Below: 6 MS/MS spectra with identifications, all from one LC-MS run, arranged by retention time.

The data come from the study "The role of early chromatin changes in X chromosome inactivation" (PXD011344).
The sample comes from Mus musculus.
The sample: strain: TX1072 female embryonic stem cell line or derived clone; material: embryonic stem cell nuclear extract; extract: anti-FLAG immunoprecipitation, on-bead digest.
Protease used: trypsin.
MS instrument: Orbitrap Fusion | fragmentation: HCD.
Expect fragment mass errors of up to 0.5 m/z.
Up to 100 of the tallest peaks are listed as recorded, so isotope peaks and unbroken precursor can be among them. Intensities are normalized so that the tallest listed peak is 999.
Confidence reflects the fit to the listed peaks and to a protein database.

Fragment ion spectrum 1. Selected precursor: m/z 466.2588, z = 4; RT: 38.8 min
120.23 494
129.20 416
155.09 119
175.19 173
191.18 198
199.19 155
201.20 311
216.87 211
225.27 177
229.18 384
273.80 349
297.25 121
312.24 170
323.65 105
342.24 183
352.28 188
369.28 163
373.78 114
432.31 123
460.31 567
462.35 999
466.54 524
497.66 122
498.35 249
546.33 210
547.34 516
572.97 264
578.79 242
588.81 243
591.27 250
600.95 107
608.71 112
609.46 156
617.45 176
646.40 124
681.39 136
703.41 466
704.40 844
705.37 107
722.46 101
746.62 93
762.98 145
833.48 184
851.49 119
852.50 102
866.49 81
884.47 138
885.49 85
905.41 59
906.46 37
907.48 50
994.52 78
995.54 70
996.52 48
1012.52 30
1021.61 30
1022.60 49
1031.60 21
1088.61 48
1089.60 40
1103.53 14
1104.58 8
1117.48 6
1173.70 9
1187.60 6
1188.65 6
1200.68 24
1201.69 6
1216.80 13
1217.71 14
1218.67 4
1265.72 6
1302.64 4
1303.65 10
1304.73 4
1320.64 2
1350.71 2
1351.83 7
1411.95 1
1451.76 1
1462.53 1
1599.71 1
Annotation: y3 at 432.31, y3^2 at 216.87, y4 at 547.34, y5 at 646.40, y5^2 at 323.65, y6 at 703.41, y6^2 at 352.28, y8 at 907.48, y9 at 994.52, y13^2 at 746.62, y15^3 at 578.79, b9 at 1012.52, b11^2 at 608.71, y1-H2O at 129.20, y7-NH3 at 833.48, b7-NH3 at 851.49, y9^2 or b9-H2O^2 at 497.66, b15^3 or y15-H2O^3 at 572.97, imm F at 120.23
Putative IDs:
1. KELDRLLSGFGVDREK 99%

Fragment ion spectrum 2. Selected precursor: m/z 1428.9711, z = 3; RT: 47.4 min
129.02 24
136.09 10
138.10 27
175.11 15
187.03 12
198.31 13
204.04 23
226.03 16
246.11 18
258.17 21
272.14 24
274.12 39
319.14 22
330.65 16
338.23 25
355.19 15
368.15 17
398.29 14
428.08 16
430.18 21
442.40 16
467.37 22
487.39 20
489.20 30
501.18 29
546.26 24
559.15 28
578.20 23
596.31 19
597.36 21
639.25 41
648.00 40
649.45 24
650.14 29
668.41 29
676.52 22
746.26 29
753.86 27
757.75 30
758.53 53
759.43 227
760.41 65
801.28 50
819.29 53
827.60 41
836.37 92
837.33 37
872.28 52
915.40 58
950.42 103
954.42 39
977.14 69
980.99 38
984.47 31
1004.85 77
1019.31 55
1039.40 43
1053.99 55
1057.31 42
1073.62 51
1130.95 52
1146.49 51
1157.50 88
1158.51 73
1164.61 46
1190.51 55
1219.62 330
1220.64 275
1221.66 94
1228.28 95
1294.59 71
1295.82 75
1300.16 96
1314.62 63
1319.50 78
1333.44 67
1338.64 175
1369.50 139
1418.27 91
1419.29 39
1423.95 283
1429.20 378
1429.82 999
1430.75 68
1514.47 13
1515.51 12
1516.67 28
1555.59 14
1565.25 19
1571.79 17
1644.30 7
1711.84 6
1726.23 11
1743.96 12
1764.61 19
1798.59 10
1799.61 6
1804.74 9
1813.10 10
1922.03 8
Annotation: y6 at 759.43, y7 at 915.40, y9 at 1157.50, y10 at 1294.59, y10^2 at 648.00, y11^2 at 676.52, y14 at 1743.96, y18^2 at 1146.49, y23^3 at 980.99, b2 at 274.12, b5 at 559.15, b7 at 836.37, b13 at 1571.79, b19^2 at 1190.51, b32^3 at 1314.62, y20-H2O^2 at 1300.16, b4-NH3 at 428.08, b7-NH3 at 819.29, a2 at 246.11, imm Y at 136.09, y6 13C at 760.41, b7 13C at 837.33, y9 13C at 1158.51
Putative IDs:
1. SWGNNNYPQQRPEPYYQQQYTQYGHNQRPPYGYY 90%

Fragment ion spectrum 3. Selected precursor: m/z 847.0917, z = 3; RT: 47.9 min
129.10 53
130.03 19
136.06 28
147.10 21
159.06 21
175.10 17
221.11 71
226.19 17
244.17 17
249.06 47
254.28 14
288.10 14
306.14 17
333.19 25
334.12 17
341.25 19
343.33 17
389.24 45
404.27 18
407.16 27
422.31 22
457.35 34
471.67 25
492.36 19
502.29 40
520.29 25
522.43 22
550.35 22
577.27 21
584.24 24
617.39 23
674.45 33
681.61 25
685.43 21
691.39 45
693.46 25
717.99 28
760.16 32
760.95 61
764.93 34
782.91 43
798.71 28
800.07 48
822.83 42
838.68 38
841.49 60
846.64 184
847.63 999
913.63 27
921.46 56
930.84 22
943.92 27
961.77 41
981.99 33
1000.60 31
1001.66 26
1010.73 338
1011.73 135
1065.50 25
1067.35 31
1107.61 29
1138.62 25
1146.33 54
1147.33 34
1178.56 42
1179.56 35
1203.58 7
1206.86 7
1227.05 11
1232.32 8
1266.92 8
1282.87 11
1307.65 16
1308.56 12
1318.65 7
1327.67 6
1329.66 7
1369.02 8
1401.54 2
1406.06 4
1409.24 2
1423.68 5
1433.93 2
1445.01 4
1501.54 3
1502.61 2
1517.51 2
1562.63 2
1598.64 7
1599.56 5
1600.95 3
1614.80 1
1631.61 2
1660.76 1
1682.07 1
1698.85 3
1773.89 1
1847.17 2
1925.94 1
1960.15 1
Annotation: y1 at 175.10, y3 at 333.19, y5 at 577.27, y6 at 691.39, y8 at 921.46, y10 at 1107.61, y11 at 1178.56, y12 at 1307.65, y15^2 at 800.07, y17^2 at 913.63, y18^2 at 961.77, y19^2 at 1010.73, y20^2 at 1067.35, y22^2 at 1146.33, b2 at 249.06, b3 at 306.14, b4 at 407.16, b5 at 520.29, b6 at 617.39, b13^2 at 681.61, b19^2 at 981.99, b3-H2O at 288.10, b4-H2O at 389.24, b5-H2O at 502.29, a2 at 221.11, a5 at 492.36, precursor-H2O^3 at 841.49, y11 13C at 1179.56, y12 13C at 1308.56
Putative IDs:
1. TFGTLPPKVPGHEASVDDNPFGTR 99%

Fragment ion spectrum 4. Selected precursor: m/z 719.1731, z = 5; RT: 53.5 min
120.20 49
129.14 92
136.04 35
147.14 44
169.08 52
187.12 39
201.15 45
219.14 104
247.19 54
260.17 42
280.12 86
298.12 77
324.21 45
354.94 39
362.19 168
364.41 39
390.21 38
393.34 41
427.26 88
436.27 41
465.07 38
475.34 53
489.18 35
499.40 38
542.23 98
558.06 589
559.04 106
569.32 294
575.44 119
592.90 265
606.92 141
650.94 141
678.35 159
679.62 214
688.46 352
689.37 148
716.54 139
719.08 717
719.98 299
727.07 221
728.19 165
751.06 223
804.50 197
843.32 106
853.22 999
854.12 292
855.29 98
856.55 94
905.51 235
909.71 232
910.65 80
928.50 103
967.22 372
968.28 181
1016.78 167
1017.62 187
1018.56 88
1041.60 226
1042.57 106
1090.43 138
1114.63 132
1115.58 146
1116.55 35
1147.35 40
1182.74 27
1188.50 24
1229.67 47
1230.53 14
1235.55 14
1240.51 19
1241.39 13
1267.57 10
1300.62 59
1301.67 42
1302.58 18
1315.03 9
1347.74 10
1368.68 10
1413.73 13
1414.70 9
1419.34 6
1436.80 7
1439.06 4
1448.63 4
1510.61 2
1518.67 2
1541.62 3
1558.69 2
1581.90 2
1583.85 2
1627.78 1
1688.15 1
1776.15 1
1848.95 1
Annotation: y1 at 147.14, y15^2 at 804.50, y16^2 at 853.22, y16^3 at 569.32, y17^2 at 909.71, y17^3 at 606.92, y18^2 at 967.22, y19^2 at 1016.78, y19^3 at 678.35, y20^2 at 1090.43, y20^3 at 727.07, b5 at 575.44, b6 at 688.46, b7^2 at 393.34, b10 at 1114.63, b10^2 at 558.06, b11 at 1229.67, b12 at 1300.62, b12^2 at 650.94, b13 at 1413.73, y1-H2O at 129.14, b3-NH3 at 298.12, y7 or b8 at 856.55, imm F at 120.20, imm Y at 136.04, b6 13C at 689.37, b11 13C at 1230.53, b12 13C at 1301.67, b13 13C at 1414.70
Putative IDs:
1. ARSPYLPAEEDALFVDLPGGPRGQQAQPQRAEK 99%

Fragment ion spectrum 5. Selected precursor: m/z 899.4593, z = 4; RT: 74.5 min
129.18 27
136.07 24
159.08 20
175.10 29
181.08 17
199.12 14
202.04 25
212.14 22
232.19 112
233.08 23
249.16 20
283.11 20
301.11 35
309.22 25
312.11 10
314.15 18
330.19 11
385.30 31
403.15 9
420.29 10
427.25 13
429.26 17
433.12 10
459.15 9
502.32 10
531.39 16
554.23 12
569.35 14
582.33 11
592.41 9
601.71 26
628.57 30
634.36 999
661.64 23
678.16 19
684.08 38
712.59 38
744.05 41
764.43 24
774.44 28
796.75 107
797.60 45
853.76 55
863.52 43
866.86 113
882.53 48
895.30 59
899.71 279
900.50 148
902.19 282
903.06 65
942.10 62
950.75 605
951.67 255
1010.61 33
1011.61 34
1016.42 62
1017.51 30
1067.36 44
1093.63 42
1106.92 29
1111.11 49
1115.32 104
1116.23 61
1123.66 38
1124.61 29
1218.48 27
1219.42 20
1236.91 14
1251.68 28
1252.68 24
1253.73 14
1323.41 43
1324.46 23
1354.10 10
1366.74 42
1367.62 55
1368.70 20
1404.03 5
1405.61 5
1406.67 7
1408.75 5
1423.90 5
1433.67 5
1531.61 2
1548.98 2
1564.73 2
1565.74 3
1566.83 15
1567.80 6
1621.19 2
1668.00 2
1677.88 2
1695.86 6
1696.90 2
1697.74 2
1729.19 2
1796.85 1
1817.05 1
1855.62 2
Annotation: y1 at 175.10, y12^2 at 712.59, y14^2 at 796.75, y15^2 at 853.76, y16^2 at 902.19, y17^2 at 950.75, y17^3 at 634.36, y18^2 at 1016.42, y20^2 at 1115.32, y20^3 at 744.05, b2 at 202.04, b3 at 301.11, b8 at 863.52, b9 at 1010.61, b10 at 1123.66, b11 at 1251.68, b12^2 at 684.08, y3-NH3 at 385.30, precursor-H2O^4 at 895.30, b10 13C at 1124.61, b11 13C at 1252.68
Putative IDs:
1. NSVQPSHLFIQDPTMPPNPAPNPLTQLEEARR 99%

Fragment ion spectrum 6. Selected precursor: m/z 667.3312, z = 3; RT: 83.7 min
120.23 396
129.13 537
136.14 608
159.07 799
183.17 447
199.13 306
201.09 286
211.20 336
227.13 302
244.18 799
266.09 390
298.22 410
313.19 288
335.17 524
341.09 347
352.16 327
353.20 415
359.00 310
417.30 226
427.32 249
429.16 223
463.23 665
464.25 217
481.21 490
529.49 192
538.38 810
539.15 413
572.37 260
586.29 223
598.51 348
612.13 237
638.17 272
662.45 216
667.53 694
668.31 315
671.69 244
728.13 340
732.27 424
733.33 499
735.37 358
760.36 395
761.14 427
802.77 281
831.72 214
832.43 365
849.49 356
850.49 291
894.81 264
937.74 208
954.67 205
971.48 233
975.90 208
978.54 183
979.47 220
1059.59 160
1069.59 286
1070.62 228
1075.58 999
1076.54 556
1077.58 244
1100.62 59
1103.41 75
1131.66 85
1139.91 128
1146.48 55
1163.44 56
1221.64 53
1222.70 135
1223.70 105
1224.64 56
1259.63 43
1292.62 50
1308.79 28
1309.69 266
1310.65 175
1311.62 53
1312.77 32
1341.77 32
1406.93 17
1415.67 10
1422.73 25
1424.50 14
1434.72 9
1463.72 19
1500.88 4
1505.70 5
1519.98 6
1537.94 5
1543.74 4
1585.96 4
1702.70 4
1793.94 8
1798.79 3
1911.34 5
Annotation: y2 at 244.18, y5 at 572.37, y6 at 735.37, y7 at 849.49, y8 at 978.54, y9 at 1075.58, y9^2 at 538.38, y10 at 1222.70, y10^2 at 612.13, y11 at 1309.69, y12 at 1422.73, y13^2 at 760.36, b3 at 266.09, b4 at 353.20, b5 at 481.21, y1-H2O at 129.13, y2-NH3 at 227.13, y4-NH3 at 427.32, y7-NH3 at 832.43, y9-H2O^2 at 529.49, y11-NH3 at 1292.62, b4-H2O at 335.17, b9^2 or b5-H2O at 463.23, imm F at 120.23, imm Y at 136.14, y9 13C at 1076.54, y10 13C at 1223.70, y11 13C at 1310.65
Putative IDs:
1. [-17.0265]-QGPSQPLSFPENYQSLPK 99%